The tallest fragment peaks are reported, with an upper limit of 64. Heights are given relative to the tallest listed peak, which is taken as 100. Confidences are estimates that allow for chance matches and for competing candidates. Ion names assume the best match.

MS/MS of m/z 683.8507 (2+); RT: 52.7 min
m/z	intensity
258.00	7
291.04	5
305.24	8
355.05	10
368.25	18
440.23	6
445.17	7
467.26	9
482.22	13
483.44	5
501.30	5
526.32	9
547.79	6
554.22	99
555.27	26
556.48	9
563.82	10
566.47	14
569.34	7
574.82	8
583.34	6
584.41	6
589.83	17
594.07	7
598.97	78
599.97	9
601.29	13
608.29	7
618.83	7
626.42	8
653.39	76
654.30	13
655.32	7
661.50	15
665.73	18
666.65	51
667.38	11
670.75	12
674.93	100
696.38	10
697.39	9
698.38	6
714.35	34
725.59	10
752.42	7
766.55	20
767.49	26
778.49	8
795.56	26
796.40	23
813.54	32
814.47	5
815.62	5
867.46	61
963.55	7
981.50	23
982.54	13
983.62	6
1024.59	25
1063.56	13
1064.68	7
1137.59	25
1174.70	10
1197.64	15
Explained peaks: 258.00 (b3); 368.25 (b4-H2O); 467.26 (y3); 482.22 (b5-H2O); 554.22 (y4); 555.27 (y4 13C); 583.34 (b6-H2O); 584.41 (b6-NH3); 589.83 (y10-H2O^2); 598.97 (y10^2); 601.29 (b6); 653.39 (y5); 654.30 (y5 13C); 674.93 (precursor-H2O^2); 696.38 (b7-H2O); 714.35 (b7); 766.55 (y6); 813.54 (b8); 814.47 (b8 13C); 867.46 (y7); 963.55 (y8-H2O); 981.50 (y8); 982.54 (y8 13C); 1063.56 (b10); 1064.68 (b10 13C)
Putative peptide: GLSQNTIVSYER - 0.99
Modifications: none
Error: -1.5 ppm
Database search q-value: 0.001
Protein: Tyrosine recombinase XerD (xerD, P46352)
Measured neutral mass: 1365.687 Da
Order not fixed by the main ion series: G1-L2, E11-R12

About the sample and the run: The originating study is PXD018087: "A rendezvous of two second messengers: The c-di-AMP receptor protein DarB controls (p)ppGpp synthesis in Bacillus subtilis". Sample from Bacillus subtilis subsp. subtilis str. 168. The sample: strain: 168; material: affinity pull-down eluate; extract: SDS-PAGE gel band, in-gel trypsin digest. The protein sample was treated with trypsin for digestion. Peptide fragmentation: CID. Fragment m/z values are accurate only to about 0.5.